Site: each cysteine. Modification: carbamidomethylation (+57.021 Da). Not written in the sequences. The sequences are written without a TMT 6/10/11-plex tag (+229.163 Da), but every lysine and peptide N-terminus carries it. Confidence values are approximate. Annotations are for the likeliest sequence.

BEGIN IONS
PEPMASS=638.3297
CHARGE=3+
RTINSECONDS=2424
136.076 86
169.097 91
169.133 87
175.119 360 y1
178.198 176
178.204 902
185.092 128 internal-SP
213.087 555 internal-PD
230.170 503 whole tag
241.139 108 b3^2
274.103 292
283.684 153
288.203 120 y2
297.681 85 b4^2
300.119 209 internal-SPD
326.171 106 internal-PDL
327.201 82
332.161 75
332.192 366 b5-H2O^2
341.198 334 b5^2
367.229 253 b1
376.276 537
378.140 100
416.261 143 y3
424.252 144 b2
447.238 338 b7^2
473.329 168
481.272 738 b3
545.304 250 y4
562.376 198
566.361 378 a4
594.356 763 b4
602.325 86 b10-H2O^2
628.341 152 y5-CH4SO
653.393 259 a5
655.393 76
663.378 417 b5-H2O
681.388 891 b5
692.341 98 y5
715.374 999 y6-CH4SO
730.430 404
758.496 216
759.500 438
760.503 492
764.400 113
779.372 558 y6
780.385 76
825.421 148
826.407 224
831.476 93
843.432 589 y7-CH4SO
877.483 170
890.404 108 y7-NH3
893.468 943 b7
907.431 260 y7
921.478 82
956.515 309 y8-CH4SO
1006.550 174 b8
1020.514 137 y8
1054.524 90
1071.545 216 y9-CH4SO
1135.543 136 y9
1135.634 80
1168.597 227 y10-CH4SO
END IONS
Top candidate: HGGLSPDLQSM(+15.99)EQIR (prob. 0.99)
Elemental formula: C77[13C]4H134N23[15N]O27S | Mass error: -0.1 ppm | Matched intensity: 69% | Bond coverage: 14 of 14 | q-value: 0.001 | Neutral mass: 1911.967 Da | Order not shown by the fragments: none

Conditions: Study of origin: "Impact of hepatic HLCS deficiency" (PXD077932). Material from Mus musculus was analysed. Experimental condition: run type: fraction series; material: liver; genotype: Hlcs floxed; time: 24 h fasted; tmt mix: eGFP-injected control and iCre-injected Hlcs liver knockout; fraction: 21. The digest was prepared with trypsin. The peptide ions were fragmented by HCD; the mass spectrometer was Orbitrap Fusion Lumos.